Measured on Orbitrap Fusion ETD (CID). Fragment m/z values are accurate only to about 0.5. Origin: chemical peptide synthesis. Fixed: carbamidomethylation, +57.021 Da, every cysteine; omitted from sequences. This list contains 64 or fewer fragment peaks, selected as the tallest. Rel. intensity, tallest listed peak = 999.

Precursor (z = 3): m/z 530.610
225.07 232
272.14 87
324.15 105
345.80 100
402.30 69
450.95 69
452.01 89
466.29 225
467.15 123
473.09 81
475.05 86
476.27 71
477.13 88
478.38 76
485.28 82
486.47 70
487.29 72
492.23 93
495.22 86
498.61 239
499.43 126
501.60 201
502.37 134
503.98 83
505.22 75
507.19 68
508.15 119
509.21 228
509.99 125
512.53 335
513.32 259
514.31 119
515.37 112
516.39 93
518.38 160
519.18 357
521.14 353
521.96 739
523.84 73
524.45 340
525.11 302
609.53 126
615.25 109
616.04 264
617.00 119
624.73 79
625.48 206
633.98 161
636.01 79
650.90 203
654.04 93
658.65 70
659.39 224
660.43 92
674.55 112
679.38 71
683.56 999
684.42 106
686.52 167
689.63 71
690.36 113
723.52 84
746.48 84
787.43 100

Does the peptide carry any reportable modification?
No modification to report.

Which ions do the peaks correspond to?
[(225.07, "b2"), (324.15, "b3"), (345.80, "b6 2+"), (402.30, "b7 2+"), (450.95, "y8 2+"), (466.29, "b8 2+"), (519.18, "y9 2+"), (633.98, "y11 2+"), (659.39, "y6"), (660.43, "y6 M+1"), (683.56, "y12 2+"), (690.36, "b6"), (787.43, "y7")]

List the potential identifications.
SHVQTHLQQPSTAR (prob. 99%)

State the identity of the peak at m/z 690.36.
You are looking at b6 at m/z 690.36, which corresponds to the first 6 residues (SHVQTH), charge 1+.

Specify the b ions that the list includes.
b2, b3, b6, b7 and b8.